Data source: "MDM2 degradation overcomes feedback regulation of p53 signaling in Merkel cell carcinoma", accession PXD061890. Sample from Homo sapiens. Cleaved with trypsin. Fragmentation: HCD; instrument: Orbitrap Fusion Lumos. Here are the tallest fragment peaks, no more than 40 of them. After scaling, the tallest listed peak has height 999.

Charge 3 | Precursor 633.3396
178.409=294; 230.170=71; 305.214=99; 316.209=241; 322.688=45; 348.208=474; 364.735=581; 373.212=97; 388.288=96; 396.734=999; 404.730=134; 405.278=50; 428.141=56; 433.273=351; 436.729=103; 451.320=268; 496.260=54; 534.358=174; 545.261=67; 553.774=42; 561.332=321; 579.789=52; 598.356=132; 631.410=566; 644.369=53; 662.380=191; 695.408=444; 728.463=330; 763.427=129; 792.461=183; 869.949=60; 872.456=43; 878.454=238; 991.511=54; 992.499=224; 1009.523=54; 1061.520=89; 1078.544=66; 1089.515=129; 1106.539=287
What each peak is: 451.320 (y1), 598.356 (y2), 695.408 (y3), 348.208 (y3 2+), 792.461 (y4), 396.734 (y4 2+), 433.273 (b1), 561.332 (b2), 662.380 (b3), 763.427 (b4), 878.454 (b5), 992.499 (b6), 1106.539 (b7), 534.358 (y2-CH4SO), 631.410 (y3-CH4SO), 316.209 (y3-CH4SO 2+), 728.463 (y4-CH4SO), 364.735 (y4-CH4SO 2+), 644.369 (b3-H2O), 1089.515 (b7-NH3), 405.278 (a1), 1078.544 (a7), 305.214 (whole tag)
Shortlist:
  (tmtpro)-QQTTDNNPPM(ox)K(tmtpro) | 99%
Modifications: a TMTpro tag on the N-terminus, oxidation on M10 and a TMTpro tag on K11; Molecular formula: C67[13C]14H134N18[15N]4O27S; Calculated monoisotopic mass: 1896.9861 Da; Precursor error: +5.7 ppm; Intensity explained: 82%; Bond coverage: 10 of 10; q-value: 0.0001; Order not fixed by the main ion series: none